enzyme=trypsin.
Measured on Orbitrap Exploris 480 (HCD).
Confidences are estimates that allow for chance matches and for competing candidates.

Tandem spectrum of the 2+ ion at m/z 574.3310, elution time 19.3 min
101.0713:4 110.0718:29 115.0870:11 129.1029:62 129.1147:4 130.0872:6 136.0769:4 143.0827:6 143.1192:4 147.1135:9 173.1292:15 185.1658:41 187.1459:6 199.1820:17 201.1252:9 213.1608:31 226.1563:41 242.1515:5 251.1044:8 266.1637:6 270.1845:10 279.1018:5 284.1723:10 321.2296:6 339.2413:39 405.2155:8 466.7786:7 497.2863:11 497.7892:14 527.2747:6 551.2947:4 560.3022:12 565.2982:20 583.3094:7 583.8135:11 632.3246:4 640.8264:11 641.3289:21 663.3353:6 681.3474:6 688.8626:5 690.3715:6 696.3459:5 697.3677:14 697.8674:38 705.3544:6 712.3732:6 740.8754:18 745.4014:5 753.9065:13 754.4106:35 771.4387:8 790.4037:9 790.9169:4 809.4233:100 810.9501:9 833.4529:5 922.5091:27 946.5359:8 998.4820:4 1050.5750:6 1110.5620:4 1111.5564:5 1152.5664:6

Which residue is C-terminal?
Lysine, symbol K.

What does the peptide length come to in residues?
10 residues long.

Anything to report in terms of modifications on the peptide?
Nope.

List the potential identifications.
PKIPFGPTYK
Confidence: 0.99

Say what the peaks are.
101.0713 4 unassigned
110.0718 29 unassigned
115.0870 11 unassigned
129.1029 62 y1-H2O
129.1147 4 unassigned
130.0872 6 y1-NH3
136.0769 4 Imm-Y
143.0827 6 unassigned
143.1192 4 unassigned
147.1135 9 y1
173.1292 15 unassigned
185.1658 41 unassigned
187.1459 6 unassigned
199.1820 17 unassigned
201.1252 9 unassigned
213.1608 31 unassigned
226.1563 41 b2
242.1515 5 unassigned
251.1044 8 unassigned
266.1637 6 unassigned
270.1845 10 unassigned
279.1018 5 unassigned
284.1723 10 unassigned
321.2296 6 b3-H2O
339.2413 39 b3
405.2155 8 y7^2+
466.7786 7 unassigned
497.2863 11 unassigned
497.7892 14 unassigned
527.2747 6 unassigned
551.2947 4 unassigned
560.3022 12 unassigned
565.2982 20 y5
583.3094 7 unassigned
583.8135 11 unassigned
632.3246 4 unassigned
640.8264 11 unassigned
641.3289 21 unassigned
663.3353 6 unassigned
681.3474 6 unassigned
688.8626 5 unassigned
690.3715 6 unassigned
696.3459 5 unassigned
697.3677 14 unassigned
697.8674 38 unassigned
705.3544 6 unassigned
712.3732 6 y6
740.8754 18 unassigned
745.4014 5 unassigned
753.9065 13 unassigned
754.4106 35 unassigned
771.4387 8 unassigned
790.4037 9 unassigned
790.9169 4 unassigned
809.4233 100 y7
810.9501 9 unassigned
833.4529 5 unassigned
922.5091 27 y8
946.5359 8 unassigned
998.4820 4 unassigned
1050.5750 6 unassigned
1110.5620 4 unassigned
1111.5564 5 unassigned
1152.5664 6 unassigned

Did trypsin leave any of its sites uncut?
1 skipped, after K2.

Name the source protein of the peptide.
Cysteine synthase (DEACI_0293, A0A8S0X182), residues 2 to 11.

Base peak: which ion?
The annotation at m/z 809.4233 is y7, which stands for the last 7 residues (PFGPTYK), charge 1+.

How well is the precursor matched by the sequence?
Compared with the calculated m/z (574.3291), the error amounts to +3.2 ppm.